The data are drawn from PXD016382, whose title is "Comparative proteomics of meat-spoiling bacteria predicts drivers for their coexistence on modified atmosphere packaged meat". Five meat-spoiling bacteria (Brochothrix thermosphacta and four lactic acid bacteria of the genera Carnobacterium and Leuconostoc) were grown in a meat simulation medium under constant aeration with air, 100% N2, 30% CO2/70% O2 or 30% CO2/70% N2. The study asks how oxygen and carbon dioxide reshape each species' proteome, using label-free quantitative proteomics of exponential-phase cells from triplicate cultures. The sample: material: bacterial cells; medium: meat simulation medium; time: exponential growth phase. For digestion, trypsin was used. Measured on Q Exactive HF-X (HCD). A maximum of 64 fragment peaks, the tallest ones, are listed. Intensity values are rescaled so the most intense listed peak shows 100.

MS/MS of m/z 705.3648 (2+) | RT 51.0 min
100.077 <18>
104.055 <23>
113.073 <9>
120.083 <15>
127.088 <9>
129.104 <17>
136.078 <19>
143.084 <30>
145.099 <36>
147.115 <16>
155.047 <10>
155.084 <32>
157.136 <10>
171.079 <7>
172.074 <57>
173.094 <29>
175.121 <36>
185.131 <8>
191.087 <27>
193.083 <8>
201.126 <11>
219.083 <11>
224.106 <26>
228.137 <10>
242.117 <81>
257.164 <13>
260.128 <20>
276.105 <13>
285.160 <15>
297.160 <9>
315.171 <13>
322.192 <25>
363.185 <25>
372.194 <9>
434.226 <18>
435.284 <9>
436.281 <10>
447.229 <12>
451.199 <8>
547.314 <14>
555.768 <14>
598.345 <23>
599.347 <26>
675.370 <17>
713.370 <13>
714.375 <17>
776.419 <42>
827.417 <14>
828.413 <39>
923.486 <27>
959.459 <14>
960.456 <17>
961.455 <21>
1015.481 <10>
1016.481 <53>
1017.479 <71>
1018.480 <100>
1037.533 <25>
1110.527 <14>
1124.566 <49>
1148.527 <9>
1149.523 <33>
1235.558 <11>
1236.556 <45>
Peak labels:
104.055	immonium M
120.083	immonium F
155.047	b2-NH3
172.074	b2
175.121	y1
257.164	a3
285.160	b3
297.160	internal NIS-H2O
315.171	internal NIS
363.185	y3
372.194	b4
434.226	y4
547.314	y5
675.370	y6
776.419	y7
923.486	y8
1037.533	y9
1124.566	y10
Putative peptide: GNISNFTQLAGMR picked at isotope +1 90%
PTMs: none; Chemical formula: C59H97N19O19S; Explained intensity: 28%; Bonds covered: 10 of 12